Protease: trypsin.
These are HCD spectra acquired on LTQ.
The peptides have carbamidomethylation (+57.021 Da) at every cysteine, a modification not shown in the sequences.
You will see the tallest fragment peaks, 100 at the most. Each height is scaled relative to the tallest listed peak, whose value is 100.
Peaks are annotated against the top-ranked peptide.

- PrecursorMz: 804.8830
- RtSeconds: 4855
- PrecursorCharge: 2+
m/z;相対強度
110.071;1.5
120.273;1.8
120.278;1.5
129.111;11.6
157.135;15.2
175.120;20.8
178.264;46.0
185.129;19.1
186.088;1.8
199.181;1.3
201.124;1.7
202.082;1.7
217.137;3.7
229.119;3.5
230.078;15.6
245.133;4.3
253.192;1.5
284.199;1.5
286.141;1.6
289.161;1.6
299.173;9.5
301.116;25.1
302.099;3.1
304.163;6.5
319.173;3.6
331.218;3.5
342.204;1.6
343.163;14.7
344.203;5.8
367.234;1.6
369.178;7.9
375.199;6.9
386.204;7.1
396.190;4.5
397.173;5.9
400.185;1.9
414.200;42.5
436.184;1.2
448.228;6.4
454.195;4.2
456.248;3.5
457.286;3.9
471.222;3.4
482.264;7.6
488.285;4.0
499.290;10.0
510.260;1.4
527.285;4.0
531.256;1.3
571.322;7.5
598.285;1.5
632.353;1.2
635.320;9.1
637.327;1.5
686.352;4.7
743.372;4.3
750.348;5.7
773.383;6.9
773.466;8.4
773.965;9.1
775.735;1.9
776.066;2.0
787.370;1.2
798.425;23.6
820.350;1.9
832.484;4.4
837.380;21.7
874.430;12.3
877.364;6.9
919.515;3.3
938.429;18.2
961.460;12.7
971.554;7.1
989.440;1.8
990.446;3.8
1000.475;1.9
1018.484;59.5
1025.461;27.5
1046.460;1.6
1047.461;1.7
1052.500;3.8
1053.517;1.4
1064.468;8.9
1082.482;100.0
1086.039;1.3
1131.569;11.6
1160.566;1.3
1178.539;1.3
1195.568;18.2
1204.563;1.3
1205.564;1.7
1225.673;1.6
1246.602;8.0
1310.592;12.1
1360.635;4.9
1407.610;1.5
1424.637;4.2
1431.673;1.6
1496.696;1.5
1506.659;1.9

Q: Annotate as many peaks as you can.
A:
ion	m/z
y1	175.12
y2	304.16
y3	375.20
y4	488.29
y5	635.32
y6	750.35
y7	837.38
y8	938.43
y9	1025.46
y10	1082.48
y11	1195.57
y11(2+)	598.29
y12	1310.59
y13	1424.64
b2	185.13
b3	299.17
b4	414.20
b5	527.29
y5-CH4SO	571.32
y6-CH4SO	686.35
y7-CH4SO	773.38
y7-NH3	820.35
y8-CH4SO	874.43
y9-CH4SO	961.46
y10-CH4SO	1018.48
y10-H2O	1064.47
y11-CH4SO	1131.57
y11-NH3	1178.54
y12-CH4SO	1246.60
y13-CH4SO	1360.64
y13-NH3	1407.61
y14-CH4SO	1431.67
b4-H2O	396.19
b4-NH3	397.17
b5-NH3	510.26
a2	157.14
a4	386.20
a5	499.29
AN internal	186.09
DL-CO internal	201.12
ND-CO internal	202.08
DL internal	229.12
ND internal	230.08
DLG internal	286.14
AND internal	301.12
NDL internal	343.16
NDLG internal	400.19

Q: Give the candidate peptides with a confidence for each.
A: IANDLGSTSDM(+15.99)LAER - almost certain, 99%

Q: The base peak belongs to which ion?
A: m/z 1082.482 = y10; the last 10 residues (GSTSDMLAER), charge 1+.